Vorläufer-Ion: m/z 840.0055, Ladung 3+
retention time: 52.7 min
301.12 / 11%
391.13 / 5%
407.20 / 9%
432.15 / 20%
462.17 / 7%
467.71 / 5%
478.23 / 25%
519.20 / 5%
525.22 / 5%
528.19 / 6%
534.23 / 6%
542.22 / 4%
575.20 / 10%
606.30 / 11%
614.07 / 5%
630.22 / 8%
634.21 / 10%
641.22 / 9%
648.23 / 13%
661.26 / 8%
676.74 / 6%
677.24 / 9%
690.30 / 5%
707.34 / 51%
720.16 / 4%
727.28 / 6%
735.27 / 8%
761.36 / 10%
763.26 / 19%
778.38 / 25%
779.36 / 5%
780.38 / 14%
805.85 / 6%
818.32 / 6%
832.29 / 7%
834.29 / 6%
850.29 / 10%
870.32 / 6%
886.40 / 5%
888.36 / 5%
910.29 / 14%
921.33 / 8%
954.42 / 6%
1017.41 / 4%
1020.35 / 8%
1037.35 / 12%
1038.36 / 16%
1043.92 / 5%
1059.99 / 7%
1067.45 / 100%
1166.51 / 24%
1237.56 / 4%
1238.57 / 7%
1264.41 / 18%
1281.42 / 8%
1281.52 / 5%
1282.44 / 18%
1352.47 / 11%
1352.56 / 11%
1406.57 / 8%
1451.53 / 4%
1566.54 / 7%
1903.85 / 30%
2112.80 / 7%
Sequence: NADMSEDM(ox)QQDAVDC(pam)ATQAMEK
Confidence in the match: 99%
Other candidates: none
Mods: oxidation on M8 and propionamide on C15
Molecular formula: C96H156N28O43S4
Explained intensity: 64%
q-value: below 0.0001
Species: Homo sapiens
Stretches of unproven order: N1-D3, M20-K22
Interpreted peaks: 1067.45 is y9, 707.34 is y6, 778.38 is y7, 478.23 is y4, 1166.51 is y10, 432.15 is b4, 763.26 is b7, 1264.41 is b11-NH3, 1038.36 is b9, 910.29 is b8, 648.23 is b6, 1352.56 is y12, 1352.47 is b12, 606.30 is y5, 301.12 is b3, 761.36 is y7-NH3, 407.20 is y3, 1020.35 is b9-H2O, 630.22 is b6-H2O, 1281.42 is b11, 462.17 is int. DC(pam)AT, 1566.54 is b14, 534.23 is y9^2+, 525.22 is y9-H2O^2+, 519.20 is b5, 391.13 is int. DM(ox)Q, 690.30 is y6-NH3, 1043.92 is y18^2+, 467.71 is y8-H2O^2+, 1451.53 is b13, 1237.56 is y11

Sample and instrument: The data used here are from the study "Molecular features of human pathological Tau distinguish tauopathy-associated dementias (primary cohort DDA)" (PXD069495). Material from Homo sapiens was analysed. Conditions of this sample: material: cerebral cortex; clinical group: Alzheimer disease; extract: sarkosyl-insoluble fraction. Digestion: trypsin. The experiment used timsTOF Pro as its mass spectrometer.